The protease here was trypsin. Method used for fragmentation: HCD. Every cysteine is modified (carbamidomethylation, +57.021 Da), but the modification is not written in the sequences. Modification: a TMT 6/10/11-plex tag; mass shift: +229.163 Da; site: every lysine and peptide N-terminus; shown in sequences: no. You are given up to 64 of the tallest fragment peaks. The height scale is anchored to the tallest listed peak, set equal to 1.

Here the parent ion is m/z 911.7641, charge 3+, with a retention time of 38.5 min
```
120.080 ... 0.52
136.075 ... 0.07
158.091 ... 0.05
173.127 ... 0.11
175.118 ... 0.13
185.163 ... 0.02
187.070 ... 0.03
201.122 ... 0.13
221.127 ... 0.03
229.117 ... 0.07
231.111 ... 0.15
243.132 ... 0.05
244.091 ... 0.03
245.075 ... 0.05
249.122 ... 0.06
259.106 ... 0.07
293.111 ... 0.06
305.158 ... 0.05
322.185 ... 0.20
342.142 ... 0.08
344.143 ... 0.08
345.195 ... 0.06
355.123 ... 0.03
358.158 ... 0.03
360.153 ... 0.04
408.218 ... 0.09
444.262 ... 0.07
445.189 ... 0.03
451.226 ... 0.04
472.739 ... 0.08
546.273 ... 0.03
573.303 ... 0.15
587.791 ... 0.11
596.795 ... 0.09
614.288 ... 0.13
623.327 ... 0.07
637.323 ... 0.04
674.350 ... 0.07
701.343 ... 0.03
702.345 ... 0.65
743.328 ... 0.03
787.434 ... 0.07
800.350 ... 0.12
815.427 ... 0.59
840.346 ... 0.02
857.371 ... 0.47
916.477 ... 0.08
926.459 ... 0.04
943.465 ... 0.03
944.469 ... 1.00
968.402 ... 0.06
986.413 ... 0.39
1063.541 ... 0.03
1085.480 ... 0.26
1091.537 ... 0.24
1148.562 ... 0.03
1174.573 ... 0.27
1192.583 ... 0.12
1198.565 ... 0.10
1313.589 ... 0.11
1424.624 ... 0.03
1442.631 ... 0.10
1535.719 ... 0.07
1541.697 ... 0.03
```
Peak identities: y1 +R = 175.118; y2 +F = 322.185; y3 +E = 451.226; y4 +Y = 614.288; y5 +E = 743.328; y6 +G = 800.350; y7 +G = 857.371; y8 +E = 986.413; y9 +V = 1085.480; y10 +L = 1198.565; y11 +D = 1313.589; y12 +E = 1442.631; y13 +V = 1541.697; b1 +D = 345.195; b2 +V = 444.262; b3 +E = 573.303; b4 +E = 702.345; b5 +L = 815.427; b6 +E = 944.469; b7 +F = 1091.537; b8 +T = 1192.583; b11 +VED = 1535.719; y1-NH3 = 158.091; y2-NH3 = 305.158; y7-NH3 = 840.346; y8-H2O = 968.402; y12-H2O = 1424.624; b6-H2O = 926.459; b8-H2O = 1174.573; a4 = 674.350; a5 = 787.434; a6 = 916.477; a7 = 1063.541; internal TV-CO = 173.127; internal EG = 187.070; internal TV = 201.122; internal FT-CO = 221.127; internal VE = 229.117; internal FT-H2O = 231.111; internal EL = 243.132; internal EGG = 244.091; internal ED = 245.075; internal FT = 249.122; internal EY = 293.111; internal VED = 344.143; internal VEE = 358.158; internal TVED = 445.189; imm(F) = 120.080; imm(Y) = 136.075
Match: DVEELEFTVEDLVEGGEYEFR
How sure: 0.99
Not ruled out: none found
PTMs: only the fixed ones
Monoisotopic mass: 2732.2908 Da
Mass error: -7.4 ppm
Explained intensity: 90%
Bonds covered: 20 of 20
Measured neutral mass: 2732.270 Da
Stretches of unproven order: none